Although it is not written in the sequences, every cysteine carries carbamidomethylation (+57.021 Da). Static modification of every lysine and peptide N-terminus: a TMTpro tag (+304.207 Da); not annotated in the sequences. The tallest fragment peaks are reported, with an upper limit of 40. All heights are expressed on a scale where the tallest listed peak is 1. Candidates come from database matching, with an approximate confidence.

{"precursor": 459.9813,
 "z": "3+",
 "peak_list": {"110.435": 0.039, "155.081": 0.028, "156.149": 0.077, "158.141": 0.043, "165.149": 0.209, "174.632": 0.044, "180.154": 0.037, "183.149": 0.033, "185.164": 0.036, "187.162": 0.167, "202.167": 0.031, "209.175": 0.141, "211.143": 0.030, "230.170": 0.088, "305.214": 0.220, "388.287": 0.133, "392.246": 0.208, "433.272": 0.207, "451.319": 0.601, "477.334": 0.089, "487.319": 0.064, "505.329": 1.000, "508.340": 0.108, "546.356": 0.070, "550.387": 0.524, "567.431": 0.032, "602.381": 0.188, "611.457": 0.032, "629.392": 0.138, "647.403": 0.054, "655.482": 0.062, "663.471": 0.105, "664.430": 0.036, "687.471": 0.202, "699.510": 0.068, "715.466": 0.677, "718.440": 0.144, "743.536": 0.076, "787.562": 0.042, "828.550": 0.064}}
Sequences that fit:
1) SLPIIVK [0.99]
Elemental formula: C53[13C]14H118N10[15N]4O15
Monoisotopic mass: 1376.9252 Da
Precursor mass error: -2.3 ppm
Matched intensity: 65%
Protein match: Ubiquitin-like domain-containing CTD phosphatase 1 (Ublcp1, Q5FWT7)
Residues the ladder does not order: none
Marked peaks:
505.329	b2
715.466	b4
451.319	y1
550.387	y2
305.214	cleaved tag
392.246	b1
687.471	a4
602.381	b3
663.471	y3
477.334	a2
487.319	b2-H2O
828.550	b5
183.149	internal-LP-CO
211.143	internal-LP

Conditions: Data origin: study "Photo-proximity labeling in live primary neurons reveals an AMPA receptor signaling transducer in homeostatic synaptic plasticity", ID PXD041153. Organism of origin: Rattus norvegicus. Digestion protease: trypsin. Note that the instrument was Orbitrap Exploris 480. Peaks come from MaxQuant's processed lists, in which most multiply charged fragments are given as 1+.